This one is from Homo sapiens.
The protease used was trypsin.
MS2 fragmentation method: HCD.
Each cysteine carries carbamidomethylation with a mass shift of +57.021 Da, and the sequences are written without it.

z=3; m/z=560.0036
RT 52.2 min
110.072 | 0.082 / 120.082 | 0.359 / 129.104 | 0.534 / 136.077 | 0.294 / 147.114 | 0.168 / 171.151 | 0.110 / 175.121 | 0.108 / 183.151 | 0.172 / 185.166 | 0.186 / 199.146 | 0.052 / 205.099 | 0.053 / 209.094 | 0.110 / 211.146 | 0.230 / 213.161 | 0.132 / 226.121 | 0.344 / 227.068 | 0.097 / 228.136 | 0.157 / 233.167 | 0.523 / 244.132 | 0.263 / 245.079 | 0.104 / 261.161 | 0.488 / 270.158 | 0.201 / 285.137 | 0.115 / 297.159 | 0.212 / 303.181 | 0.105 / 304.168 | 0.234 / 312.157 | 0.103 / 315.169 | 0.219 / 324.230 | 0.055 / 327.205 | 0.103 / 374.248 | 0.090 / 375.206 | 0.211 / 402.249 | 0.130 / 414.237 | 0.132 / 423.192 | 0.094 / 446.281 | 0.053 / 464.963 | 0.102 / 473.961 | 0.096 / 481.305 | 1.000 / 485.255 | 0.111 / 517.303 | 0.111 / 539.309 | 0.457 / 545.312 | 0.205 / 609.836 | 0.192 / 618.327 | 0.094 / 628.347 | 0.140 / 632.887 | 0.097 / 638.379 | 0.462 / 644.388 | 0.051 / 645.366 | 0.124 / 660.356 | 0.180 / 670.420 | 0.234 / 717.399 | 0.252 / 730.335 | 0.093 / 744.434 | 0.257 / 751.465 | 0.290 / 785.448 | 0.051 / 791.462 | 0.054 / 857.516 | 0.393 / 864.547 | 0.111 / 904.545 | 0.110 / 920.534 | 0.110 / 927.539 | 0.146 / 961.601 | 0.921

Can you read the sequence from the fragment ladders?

The precursor has m/z 560.0036 and charge 3+, which gives a neutral mass of 1676.989 Da.

y ladder as read from the C-terminus, with water plus a proton (19.018) as the base:
y1 175.121: +156.103 = R
y2 303.181: +128.060 = Q
y3 402.249: +99.068 = V
y4 539.309: +137.060 = H
y5 638.379: +99.070 = V
y6 751.465: +113.086 = L/I
y7 864.547: +113.082 = L/I
y8 961.601: +97.054 = P
What is left from the last y ion to MH+: 716.40 = a gap of unknown composition

With a proton (1.007) as the starting point, the b ladder from the N-terminus reads:
b2 244.132: +243.125 = tentatively D + K, or R + S, order unknown
b3 315.169: +71.037 = A
b4 414.237: +99.068 = V
b6 618.327: +204.090 = tentatively F + G, order unknown
b7 717.399: +99.072 = V
b9 927.539: +210.140 = tentatively L/I + P, order unknown

The steps fix (243.125 Da)AV(204.090 Da)VPLLVHVQR, where a mass stands for residues that they leave open. Each L may be isoleucine.

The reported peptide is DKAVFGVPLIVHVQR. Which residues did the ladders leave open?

243.125 Da is DK, whose residues add up to 243.122.
204.090 Da is FG, whose residues add up to 204.090.
Total: 1676.973 Da calculated, 1676.989 Da from the precursor.

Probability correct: 99%
Marked peaks: 175.121 (y1) | 303.181 (y2) | 402.249 (y3) | 539.309 (y4) | 270.158 (y4 2+) | 638.379 (y5) | 751.465 (y6) | 864.547 (y7) | 961.601 (y8) | 481.305 (y8 2+) | 632.887 (y11 2+) | 244.132 (b2) | 315.169 (b3) | 414.237 (b4) | 618.327 (b6) | 717.399 (b7) | 927.539 (b9) | 226.121 (b2-H2O) | 297.159 (b3-H2O) | 183.151 (int. PL-CO) | 185.166 (int. IV-CO) | 205.099 (int. FG) | 211.146 (int. PL) | 213.161 (int. IV) | 228.136 (int. VQ) | 304.168 (int. VFG) | 324.230 (int. PLI) | 375.206 (int. AVFG) | 446.281 (int. KAVF) | 110.072 (H immonium) | 120.082 (F immonium)